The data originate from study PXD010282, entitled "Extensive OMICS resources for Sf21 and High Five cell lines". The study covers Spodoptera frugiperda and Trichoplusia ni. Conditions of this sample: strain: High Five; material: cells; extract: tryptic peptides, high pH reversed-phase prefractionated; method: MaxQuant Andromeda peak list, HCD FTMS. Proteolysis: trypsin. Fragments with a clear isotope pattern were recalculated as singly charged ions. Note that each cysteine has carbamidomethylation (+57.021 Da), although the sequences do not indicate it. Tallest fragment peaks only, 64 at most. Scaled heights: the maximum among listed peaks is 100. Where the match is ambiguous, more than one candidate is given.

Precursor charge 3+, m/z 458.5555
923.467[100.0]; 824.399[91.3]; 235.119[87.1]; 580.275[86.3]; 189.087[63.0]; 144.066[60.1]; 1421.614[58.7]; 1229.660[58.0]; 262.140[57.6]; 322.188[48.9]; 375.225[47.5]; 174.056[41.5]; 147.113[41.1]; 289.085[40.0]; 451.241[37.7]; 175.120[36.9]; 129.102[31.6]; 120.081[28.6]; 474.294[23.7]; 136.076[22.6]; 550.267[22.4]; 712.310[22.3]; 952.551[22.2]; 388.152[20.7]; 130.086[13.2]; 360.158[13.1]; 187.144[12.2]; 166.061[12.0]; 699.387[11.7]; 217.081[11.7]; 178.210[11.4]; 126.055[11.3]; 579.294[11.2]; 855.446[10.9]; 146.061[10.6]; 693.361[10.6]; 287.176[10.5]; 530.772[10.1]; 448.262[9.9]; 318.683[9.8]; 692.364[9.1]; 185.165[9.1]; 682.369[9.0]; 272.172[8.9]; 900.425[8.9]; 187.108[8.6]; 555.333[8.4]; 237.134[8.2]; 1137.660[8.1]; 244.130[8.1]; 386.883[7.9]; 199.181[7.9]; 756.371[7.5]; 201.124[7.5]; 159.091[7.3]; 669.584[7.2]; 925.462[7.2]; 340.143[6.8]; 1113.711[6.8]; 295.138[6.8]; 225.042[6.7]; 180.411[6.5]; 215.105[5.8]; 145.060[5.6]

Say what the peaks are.
120.08 imm F, 175.12 y1, 189.09 a2, 217.08 b2, 322.19 y2, 530.77 y8++, 550.27 b5, 579.29 y9++, 580.28 y4, 824.40 y6, 923.47 y7

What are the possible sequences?
DTPHVIMEEFR
P(correct): 99%
Runners-up: -

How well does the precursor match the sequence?
The error is +0.1 ppm, given a calculated m/z of 458.5555.